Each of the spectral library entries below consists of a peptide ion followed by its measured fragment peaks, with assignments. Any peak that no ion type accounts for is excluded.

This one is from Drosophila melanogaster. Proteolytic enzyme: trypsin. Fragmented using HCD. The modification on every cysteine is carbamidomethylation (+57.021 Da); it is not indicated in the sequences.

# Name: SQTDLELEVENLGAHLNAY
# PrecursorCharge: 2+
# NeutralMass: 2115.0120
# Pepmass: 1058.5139
mz, Rel. Int., assignment
101.0720, 247, Q immonium
110.0719, 204, H immonium
136.0764, 323, Y immonium
198.0890, 173, b2-H2O
199.0727, 206, b2-NH3
216.0988, 999, b2
285.1580, 284, internal-NLG
300.1200, 195, b3-NH3
317.1461, 266, b3
330.1679, 227, internal-TDL
414.1634, 307, b4-H2O
432.1731, 468, b4
459.2090, 204, internal-TDLE
517.2656, 214, a5
527.2469, 291, b5-H2O
545.2579, 275, b5
617.3069, 595, y5
656.2896, 394, b6-H2O
674.3030, 214, b6
745.3665, 611, y7
955.4780, 169, y9-NH3
972.4951, 430, y9
1101.5337, 509, y10
1183.5736, 246, y11-NH3
1200.6046, 527, y11
1329.6565, 619, y12
1442.7295, 681, y13
1571.7701, 353, y14
Match probability: 0.99